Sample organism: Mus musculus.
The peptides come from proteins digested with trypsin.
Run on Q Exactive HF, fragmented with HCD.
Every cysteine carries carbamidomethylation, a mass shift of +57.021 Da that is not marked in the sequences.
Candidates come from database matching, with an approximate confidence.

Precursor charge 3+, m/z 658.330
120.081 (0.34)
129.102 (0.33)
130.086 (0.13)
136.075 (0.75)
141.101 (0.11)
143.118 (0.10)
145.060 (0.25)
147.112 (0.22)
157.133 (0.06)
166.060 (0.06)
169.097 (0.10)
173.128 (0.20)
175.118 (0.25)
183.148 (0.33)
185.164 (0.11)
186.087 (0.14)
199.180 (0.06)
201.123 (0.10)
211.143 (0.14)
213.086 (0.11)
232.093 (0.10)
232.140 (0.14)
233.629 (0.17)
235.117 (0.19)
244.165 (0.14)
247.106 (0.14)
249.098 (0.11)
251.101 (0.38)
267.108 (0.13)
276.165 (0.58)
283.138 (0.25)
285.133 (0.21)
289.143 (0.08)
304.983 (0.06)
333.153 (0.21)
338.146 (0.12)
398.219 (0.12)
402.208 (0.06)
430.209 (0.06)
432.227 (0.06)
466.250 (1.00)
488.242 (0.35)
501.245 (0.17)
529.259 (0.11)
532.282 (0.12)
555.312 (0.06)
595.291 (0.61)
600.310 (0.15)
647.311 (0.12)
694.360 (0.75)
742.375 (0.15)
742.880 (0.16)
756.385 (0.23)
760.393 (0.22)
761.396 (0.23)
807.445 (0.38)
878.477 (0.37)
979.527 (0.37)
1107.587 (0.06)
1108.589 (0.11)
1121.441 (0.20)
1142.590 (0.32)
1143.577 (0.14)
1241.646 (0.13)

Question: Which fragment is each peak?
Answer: 120.081: imm(F) | 136.075: imm(Y) | 141.101: internal PA-CO | 145.060: b2 | 169.097: internal PA | 175.118: y1 | 186.087: internal AN | 232.093: b3 | 232.140: y2 | 233.629: y4++ | 235.117: internal PH | 283.138: internal PAN | 289.143: y5-H2O++ | 333.153: internal ANF | 430.209: internal PANF | 466.250: y4 | 501.245: internal PANFA | 595.291: y5 | 600.310: internal PANFAV | 694.360: y6 | 807.445: y7 | 878.477: y8 | 979.527: y9 | 1142.590: y10

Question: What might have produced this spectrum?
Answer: SGSPANFAVYTALVEPHGR (confidence 99%)

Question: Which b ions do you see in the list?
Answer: b2 and b3.

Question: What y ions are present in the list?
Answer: y1, y2, y4, y5, y6, y7, y8, y9 and y10.